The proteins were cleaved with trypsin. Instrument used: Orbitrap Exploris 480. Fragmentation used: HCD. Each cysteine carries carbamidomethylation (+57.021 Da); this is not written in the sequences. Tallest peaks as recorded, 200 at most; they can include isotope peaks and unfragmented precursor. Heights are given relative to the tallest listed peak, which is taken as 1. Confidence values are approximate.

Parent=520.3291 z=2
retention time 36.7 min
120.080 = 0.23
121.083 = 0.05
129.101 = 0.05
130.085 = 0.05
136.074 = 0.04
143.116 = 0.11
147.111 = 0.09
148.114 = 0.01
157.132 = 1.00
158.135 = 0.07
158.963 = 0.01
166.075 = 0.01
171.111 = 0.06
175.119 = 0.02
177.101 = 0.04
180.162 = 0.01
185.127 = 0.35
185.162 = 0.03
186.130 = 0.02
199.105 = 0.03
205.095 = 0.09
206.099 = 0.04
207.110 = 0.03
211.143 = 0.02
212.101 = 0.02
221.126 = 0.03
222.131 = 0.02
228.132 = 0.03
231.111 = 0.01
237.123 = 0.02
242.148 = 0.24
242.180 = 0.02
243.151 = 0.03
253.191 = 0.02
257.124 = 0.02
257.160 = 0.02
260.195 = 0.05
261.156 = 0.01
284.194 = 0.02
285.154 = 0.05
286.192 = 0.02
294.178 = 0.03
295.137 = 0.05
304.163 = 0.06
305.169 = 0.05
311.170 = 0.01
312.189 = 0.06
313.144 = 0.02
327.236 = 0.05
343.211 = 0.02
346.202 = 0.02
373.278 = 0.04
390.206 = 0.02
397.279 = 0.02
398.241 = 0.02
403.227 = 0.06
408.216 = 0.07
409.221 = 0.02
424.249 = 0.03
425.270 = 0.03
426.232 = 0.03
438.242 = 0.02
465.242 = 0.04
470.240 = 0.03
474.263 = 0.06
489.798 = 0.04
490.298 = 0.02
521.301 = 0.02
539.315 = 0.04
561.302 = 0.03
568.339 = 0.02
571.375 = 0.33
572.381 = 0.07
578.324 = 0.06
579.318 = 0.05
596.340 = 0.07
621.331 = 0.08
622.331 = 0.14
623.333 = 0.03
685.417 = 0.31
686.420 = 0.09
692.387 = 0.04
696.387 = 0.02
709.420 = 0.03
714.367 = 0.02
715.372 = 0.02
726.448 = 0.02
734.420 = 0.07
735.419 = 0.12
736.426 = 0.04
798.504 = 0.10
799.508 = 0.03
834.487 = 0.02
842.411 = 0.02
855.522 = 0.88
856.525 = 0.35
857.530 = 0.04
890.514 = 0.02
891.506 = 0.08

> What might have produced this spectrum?
1. ALGLNPTIIK (0.99)

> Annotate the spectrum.
129.101 → y1-H2O
130.085 → y1-NH3
143.116 → int. LG-CO
147.111 → y1
148.114 → y1 iso1
157.132 → a2
158.135 → a2 iso1
171.111 → int. LG
185.127 → b2
186.130 → b2 iso1
199.105 → int. PT
212.101 → int. NP
228.132 → int. LN
242.148 → b3
243.151 → b3 iso1
260.195 → y2
284.194 → int. LGL
285.154 → int. GLN
286.192 → y5^2+
294.178 → int. PTI-H2O
312.189 → int. PTI
343.211 → y6^2+
373.278 → y3
425.270 → int. PTII
426.232 → int. LNPT
571.375 → y5
572.381 → y5 iso1
685.417 → y6
686.420 → y6 iso1
798.504 → y7
799.508 → y7 iso1
855.522 → y8
856.525 → y8 iso1
857.530 → y8 iso2

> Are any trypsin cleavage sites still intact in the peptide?
Missed sites: 0.

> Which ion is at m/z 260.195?
The ion observed at m/z 260.195 is y2. It represents the last 2 residues (IK), charge 1+.

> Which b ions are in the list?
b2 and b3.

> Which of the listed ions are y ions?
y1, y2, y3, y5, y6, y7 and y8.